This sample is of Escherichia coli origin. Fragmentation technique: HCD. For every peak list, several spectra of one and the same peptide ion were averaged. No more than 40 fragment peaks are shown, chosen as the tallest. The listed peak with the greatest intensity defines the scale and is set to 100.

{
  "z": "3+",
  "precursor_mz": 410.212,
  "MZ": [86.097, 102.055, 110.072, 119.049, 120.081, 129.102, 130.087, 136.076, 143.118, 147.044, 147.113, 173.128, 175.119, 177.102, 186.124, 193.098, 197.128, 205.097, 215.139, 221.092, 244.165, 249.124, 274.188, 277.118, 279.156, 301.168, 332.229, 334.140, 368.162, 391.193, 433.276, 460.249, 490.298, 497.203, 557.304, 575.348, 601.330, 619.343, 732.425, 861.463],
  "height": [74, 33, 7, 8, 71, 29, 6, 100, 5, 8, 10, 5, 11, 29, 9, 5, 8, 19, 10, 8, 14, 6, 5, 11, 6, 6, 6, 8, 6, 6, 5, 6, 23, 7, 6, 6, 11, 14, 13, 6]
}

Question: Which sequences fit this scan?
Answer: YGFEIEGTGKK 0.99

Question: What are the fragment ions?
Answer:
147.11 y1
332.23 y3
433.28 y4
490.30 y5
619.34 y6
732.43 y7
861.46 y8
221.09 b2
368.16 b3
497.20 b4
129.10 y1-18
130.09 y1-17
601.33 y6-18
301.17 y6-18^2
193.10 a2
177.10 GF-28 internal
186.12 GK internal
205.10 GF internal
249.12 FE-28 internal
277.12 FE internal
334.14 GFE internal
86.10 immonium L/I
102.06 immonium E
120.08 immonium F
136.08 immonium Y

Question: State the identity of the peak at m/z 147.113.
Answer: The identity of the m/z 147.113 peak is y1: the last residue (K), charge 1+.